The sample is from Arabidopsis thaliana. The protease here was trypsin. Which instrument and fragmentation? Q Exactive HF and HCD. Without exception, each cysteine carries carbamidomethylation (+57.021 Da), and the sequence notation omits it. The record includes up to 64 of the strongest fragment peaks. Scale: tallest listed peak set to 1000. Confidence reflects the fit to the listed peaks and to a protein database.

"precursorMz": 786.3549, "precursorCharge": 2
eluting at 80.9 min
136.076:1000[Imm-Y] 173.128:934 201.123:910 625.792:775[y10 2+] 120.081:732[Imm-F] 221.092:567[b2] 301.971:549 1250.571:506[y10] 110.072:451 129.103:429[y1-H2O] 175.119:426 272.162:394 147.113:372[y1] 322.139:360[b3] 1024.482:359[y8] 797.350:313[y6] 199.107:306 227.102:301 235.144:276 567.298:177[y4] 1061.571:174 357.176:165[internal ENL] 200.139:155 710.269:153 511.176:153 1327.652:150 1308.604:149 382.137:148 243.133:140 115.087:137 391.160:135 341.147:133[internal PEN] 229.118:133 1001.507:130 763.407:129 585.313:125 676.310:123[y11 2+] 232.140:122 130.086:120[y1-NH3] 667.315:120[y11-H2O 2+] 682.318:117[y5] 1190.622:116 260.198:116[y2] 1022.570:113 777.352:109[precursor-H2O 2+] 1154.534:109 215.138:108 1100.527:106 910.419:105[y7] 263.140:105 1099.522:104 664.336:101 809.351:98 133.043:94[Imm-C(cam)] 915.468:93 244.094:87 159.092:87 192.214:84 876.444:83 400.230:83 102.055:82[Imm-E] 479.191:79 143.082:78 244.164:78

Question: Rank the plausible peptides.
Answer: YGTPENLDDFCLK, 99%

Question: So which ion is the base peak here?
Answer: Peak at m/z 136.076, assigned Imm-Y: the immonium ion of tyrosine.

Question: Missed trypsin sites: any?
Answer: None present.

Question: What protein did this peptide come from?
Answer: Mannosylglycoprotein endo-beta-mannosidase (EBM, Q75W54), residues 612 to 624; number of other genes with the same peptide: 2.